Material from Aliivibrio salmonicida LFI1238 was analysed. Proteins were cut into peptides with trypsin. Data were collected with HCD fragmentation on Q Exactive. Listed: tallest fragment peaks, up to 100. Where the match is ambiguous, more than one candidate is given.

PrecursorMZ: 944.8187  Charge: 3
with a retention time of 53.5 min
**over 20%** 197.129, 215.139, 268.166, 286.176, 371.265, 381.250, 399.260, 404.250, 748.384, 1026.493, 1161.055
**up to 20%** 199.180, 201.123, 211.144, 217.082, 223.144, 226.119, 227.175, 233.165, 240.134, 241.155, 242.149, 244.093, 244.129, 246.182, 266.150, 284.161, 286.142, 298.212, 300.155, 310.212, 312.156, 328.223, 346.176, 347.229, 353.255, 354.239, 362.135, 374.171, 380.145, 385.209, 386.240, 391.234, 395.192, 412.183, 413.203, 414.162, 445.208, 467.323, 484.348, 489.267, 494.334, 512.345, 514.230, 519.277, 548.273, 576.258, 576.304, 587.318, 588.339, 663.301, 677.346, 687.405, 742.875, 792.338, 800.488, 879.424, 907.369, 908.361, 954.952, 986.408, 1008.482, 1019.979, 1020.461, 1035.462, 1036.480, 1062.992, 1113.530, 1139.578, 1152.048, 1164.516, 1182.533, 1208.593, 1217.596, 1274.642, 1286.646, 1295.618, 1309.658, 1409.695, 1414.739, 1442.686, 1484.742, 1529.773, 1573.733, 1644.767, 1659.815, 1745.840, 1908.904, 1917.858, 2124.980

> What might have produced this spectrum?
ITAILPVSEYSEDKFIFMATGDGTVK
How sure: almost certain
Other contenders: none close

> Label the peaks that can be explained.
m/z 197.129: b2-H2O
m/z 199.180: internal IL-CO
m/z 201.123: internal TV
m/z 211.144: internal LP
m/z 215.139: b2
m/z 217.082: internal SE
m/z 227.175: internal IL
m/z 244.129: internal DK
m/z 246.182: y2
m/z 266.150: internal PVS-H2O
m/z 268.166: b3-H2O
m/z 284.161: internal PVS
m/z 286.176: b3
m/z 298.212: internal AIL
m/z 310.212: internal LPV
m/z 347.229: y3
m/z 362.135: internal SEY-H2O
m/z 371.265: a4
m/z 380.145: internal SEY
m/z 381.250: b4-H2O
m/z 386.240: y4-H2O
m/z 399.260: b4
m/z 404.250: y4
m/z 413.203: internal PVSE
m/z 484.348: a5
m/z 494.334: b5-H2O
m/z 512.345: b5
m/z 519.277: y5
m/z 576.304: y6
m/z 663.301: internal PVSEYS
m/z 677.346: y7
m/z 748.384: y8
m/z 879.424: y9
m/z 954.952: y17 2+
m/z 1008.482: y10-H2O
m/z 1026.493: y10
m/z 1062.992: y19 2+
m/z 1139.578: y11
m/z 1152.048: y21-H2O 2+
m/z 1161.055: y21 2+
m/z 1208.593: y22-H2O 2+
m/z 1217.596: y22 2+
m/z 1286.646: y12
m/z 1309.658: y24 2+
m/z 1414.739: y13
m/z 1529.773: y14
m/z 1745.840: y16
m/z 1908.904: y17
m/z 2124.980: y19

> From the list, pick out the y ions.
y2, y3, y4, y5, y6, y7, y8, y9, y10, y11, y12, y13, y14, y16, y17, y19, y21, y22 and y24.